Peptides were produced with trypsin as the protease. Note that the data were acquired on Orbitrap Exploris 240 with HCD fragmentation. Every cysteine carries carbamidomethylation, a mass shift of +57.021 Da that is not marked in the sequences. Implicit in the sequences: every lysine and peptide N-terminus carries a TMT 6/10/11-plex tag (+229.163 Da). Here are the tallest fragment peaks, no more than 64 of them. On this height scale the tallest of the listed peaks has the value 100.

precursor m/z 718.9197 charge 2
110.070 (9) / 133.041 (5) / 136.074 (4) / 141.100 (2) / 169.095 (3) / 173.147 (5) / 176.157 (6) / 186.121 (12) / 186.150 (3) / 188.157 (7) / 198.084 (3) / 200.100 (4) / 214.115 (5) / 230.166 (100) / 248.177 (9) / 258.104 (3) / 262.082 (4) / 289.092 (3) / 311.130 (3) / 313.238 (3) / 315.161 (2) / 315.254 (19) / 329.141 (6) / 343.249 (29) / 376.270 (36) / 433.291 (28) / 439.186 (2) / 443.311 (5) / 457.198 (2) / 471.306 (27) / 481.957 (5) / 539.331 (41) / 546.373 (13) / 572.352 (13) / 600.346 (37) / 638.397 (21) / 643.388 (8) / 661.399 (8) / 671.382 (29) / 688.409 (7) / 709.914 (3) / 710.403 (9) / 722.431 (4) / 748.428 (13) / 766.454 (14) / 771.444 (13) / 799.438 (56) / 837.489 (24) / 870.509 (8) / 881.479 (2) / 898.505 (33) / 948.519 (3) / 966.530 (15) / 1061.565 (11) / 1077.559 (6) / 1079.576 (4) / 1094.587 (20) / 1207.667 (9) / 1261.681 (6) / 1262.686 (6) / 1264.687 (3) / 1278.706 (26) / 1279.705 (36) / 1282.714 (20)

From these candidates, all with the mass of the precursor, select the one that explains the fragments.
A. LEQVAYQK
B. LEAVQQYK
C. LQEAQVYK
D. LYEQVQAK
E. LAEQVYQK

The peptide is LQEAQVYK (C). Ion types: b and y; matched: 6 for A, 6 for B, 14 for C, 4 for D and 6 for E.

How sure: 0.99
Peak identities: 136.07 immonium Y, 200.10 internal-AQ, 230.17 whole tag, 258.10 internal-QE, 311.13 internal-QEA-H2O, 315.25 a1, 329.14 internal-QEA, 343.25 b1, 376.27 y1, 443.31 a2, 457.20 internal-QEAQ, 471.31 b2, 539.33 y2, 572.35 a3, 600.35 b3, 638.40 y3, 643.39 a4, 671.38 b4, 709.91 precursor-H2O(2+), 710.40 precursor-NH3(2+), 766.45 y4, 771.44 a5, 799.44 b5, 837.49 y5, 870.51 a6, 881.48 b6-NH3, 898.51 b6, 948.52 y6-H2O, 966.53 y6, 1061.57 b7, 1077.56 y7-NH3, 1094.59 y7